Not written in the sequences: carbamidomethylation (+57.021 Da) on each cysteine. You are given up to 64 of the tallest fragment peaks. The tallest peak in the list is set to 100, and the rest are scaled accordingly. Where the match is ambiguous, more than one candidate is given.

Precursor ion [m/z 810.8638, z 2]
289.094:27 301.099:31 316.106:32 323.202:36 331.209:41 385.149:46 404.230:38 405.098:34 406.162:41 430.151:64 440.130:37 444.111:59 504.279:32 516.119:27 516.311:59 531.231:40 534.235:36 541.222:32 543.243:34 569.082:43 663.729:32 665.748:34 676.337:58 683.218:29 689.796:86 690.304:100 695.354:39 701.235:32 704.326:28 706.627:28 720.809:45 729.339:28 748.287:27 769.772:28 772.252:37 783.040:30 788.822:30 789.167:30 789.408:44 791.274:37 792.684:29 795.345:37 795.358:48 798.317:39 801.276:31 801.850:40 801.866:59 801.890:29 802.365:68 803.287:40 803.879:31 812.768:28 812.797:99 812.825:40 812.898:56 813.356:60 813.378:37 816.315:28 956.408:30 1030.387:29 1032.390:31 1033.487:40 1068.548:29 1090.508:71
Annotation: 385.15 [b(3)-H2O], 430.15 [int QGDE], 516.31 [y(5)], 676.34 [y(6)], 689.80 [y(12) 2+], 690.30 [y(12) 2+ iso1], 789.41 [y(7)], 801.87 [p-H2O 2+], 802.37 [p-NH3 2+], 1033.49 [y(9)], 1090.51 [y(10)]
ID: ELCQGDELCLAGQK
Match confidence: 90%
Modifications: only the fixed ones | Formula: C65H109N19O25S2 | Precursor mass error: -9.4 ppm | Bonds covered: 6 of 13 | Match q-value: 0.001 | Order not shown by the fragments: E1-L2, C3-Q4, D6-E7, L10-K14

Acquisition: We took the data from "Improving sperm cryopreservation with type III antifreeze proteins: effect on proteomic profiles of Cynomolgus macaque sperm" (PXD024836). The digesting enzyme was trypsin. Acquired on timsTOF Pro.